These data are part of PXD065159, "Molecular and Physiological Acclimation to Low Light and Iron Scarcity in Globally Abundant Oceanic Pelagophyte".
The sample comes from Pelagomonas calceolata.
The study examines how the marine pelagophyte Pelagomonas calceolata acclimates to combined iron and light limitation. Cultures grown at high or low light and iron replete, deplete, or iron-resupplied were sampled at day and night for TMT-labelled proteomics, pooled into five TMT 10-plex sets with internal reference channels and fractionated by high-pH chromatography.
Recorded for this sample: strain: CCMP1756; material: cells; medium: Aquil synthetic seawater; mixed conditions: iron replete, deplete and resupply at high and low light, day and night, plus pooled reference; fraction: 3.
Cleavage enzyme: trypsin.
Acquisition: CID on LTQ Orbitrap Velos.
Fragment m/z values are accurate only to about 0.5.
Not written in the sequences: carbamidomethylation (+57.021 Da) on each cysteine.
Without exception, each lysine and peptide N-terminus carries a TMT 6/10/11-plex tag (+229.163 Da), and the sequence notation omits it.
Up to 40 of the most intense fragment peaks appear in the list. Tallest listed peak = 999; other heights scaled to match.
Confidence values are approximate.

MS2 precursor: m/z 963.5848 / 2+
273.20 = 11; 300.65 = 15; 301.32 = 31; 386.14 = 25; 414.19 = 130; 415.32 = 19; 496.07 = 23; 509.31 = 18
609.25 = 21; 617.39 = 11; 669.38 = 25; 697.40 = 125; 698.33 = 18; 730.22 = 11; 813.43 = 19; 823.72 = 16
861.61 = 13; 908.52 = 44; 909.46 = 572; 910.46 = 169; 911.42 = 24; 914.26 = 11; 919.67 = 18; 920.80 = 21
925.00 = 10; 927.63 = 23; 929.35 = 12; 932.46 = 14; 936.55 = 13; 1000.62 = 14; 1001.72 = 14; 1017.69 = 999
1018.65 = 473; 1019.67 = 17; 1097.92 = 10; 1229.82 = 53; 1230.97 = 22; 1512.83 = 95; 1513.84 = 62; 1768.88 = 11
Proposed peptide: ALPGEPDPPPLLVIIR
Posterior probability: 0.90
Next best: none found
Modified residues: only the fixed ones
Elemental formula: C88[13C]4H153N20[15N]O23
Monoisotopic mass: 1925.1553 Da
Precursor mass error: -0.1 ppm
Bond coverage: 5 of 15
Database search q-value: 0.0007
Protein's organism: Pelagomonas calceolata
Observed mass: 1925.155 Da
Fragment assignments: y9 1017.69; b7 909.46; y9 M+1 1018.65; b7 M+1 910.46; b2 414.19; b5 697.40; y14 1512.83; y14 M+1 1513.84; y11 1229.82; b1 301.32; a2 386.14; a5 669.38; y11 M+1 1230.97; y8 920.80; b2 M+1 415.32; b5 M+1 698.33